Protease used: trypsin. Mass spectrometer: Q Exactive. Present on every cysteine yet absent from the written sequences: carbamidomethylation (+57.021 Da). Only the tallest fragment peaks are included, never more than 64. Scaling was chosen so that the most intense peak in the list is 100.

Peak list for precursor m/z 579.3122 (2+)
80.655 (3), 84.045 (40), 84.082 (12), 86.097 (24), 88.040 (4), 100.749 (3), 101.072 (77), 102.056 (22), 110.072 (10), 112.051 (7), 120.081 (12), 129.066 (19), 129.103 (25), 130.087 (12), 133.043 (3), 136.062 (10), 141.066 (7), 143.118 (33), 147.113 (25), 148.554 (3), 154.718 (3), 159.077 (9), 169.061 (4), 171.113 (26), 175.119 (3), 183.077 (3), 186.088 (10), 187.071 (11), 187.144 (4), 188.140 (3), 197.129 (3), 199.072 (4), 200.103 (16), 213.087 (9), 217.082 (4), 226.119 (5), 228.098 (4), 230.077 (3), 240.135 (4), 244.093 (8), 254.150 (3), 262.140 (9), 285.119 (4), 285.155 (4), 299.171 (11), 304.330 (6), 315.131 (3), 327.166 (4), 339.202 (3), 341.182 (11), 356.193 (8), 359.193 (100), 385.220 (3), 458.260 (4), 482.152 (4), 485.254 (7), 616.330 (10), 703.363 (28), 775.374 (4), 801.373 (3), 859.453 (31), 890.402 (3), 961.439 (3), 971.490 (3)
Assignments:
| m/z | ion |
|---|---|
| 147.113 | y1+ +K |
| 262.140 | y2+ +D |
| 359.193 | y3+ +P |
| 458.260 | y4+ +V |
| 616.330 | y6+ +GT |
| 703.363 | y7+ +S |
| 859.453 | y9+ +GV |
| 171.113 | b2+ +VA |
| 299.171 | b3+ +Q |
| 356.193 | b4+ +G |
| 129.103 | y1-H2O+ |
| 130.087 | y1-NH3+ |
| 341.182 | y3-H2O+ |
| 485.254 | y10-H2O++ |
| 143.118 | a2+ |
| 141.066 | GT-H2O internal |
| 159.077 | GT internal |
| 186.088 | QG internal |
| 197.129 | VP internal |
| 200.103 | AQ internal |
| 213.087 | PD internal |
| 285.155 | QGV internal |
| 84.045 | Imm-Q-NH3 |
| 84.082 | Imm-K-NH3 |
| 88.040 | Imm-D |
| 101.072 | Imm-Q |
Candidate: VAQGVSGTVPDK
P(correct): 99%
Other possibilities: -
Error: +0.9 ppm
Explained intensity: 70%
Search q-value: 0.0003